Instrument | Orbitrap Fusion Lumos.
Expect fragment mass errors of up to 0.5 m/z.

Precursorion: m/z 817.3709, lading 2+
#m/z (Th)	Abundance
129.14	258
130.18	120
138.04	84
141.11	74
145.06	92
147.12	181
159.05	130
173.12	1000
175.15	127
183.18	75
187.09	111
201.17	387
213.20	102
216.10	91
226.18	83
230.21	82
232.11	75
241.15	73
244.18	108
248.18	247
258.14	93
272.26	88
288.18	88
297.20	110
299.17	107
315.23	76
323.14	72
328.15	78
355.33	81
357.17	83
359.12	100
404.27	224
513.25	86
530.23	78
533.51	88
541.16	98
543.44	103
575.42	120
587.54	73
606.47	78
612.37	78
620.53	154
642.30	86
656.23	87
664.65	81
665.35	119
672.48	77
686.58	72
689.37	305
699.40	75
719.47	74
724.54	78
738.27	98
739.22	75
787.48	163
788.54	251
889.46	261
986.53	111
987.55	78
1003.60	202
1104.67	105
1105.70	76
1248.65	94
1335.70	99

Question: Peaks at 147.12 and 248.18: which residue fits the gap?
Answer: The gap equals 101.06 and corresponds to threonine (T), which has a residue mass of 101.05.

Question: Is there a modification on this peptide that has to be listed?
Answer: Yes, list phosphorylation on S10.

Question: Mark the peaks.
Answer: 147.12 y1, 248.18 y2, 404.27 y4, 787.48 y7, 201.17 b2, 288.18 b3, 129.14 y1-H2O, 230.21 y2-H2O, 689.37 y7-H3PO4, 788.54 y8-H3PO4, 889.46 y9-H3PO4, 1104.67 y11-H3PO4, 1248.65 y13-H3PO4, 1335.70 y14-H3PO4, 183.18 b2-H2O, 328.15 b4-NH3, 173.12 a2, 1003.60 y10-H3PO4 or b11-H3PO4, 1105.70 y11-H3PO4 iso1

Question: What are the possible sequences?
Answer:
1. SLSGSTNTVS(ph)SEGVTK (fairly high)
2. SLSGSTNTVSS(ph)EGVTK (very low)